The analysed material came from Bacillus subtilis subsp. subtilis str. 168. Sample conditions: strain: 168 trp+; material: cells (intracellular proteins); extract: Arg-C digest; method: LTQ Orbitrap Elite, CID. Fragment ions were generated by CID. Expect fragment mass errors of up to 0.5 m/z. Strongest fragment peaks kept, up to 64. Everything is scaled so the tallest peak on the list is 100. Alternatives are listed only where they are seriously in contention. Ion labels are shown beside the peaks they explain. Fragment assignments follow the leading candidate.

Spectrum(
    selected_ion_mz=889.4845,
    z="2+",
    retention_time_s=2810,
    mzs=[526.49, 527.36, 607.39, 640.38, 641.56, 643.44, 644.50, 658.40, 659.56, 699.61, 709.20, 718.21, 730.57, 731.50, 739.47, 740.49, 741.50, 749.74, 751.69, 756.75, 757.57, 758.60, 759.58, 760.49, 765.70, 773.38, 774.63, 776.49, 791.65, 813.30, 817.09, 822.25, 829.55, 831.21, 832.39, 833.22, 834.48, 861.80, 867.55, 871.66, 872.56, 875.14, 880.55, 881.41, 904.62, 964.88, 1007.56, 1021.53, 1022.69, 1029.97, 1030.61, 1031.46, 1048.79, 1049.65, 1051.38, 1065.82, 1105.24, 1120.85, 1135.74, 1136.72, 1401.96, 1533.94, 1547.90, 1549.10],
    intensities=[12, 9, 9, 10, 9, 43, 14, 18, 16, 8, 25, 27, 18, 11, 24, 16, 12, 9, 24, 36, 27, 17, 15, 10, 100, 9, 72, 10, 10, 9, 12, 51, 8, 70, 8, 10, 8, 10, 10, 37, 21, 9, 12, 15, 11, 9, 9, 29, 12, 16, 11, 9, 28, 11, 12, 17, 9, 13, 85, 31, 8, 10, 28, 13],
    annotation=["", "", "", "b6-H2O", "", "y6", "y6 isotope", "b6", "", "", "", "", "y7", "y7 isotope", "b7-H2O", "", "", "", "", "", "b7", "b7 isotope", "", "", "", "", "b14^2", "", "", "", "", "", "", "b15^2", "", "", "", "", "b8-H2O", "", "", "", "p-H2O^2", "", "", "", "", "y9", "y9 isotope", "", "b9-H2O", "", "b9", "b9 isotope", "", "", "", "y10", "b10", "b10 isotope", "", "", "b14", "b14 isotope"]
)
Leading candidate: SVTQEIVKYSPDSIIV
Assignment confidence: 0.90
PTMs: none; Calculated monoisotopic mass: 1776.9509 Da; Mass error: +2.0 ppm; Cleavages seen: 6 of 15; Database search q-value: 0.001; Protein match: Malate dehydrogenase (mdh, P49814); Organism: Bacillus subtilis; Specificity: one end was not made by the enzyme; Order not shown by the fragments: S1-I6, K8-Y9, P11-I14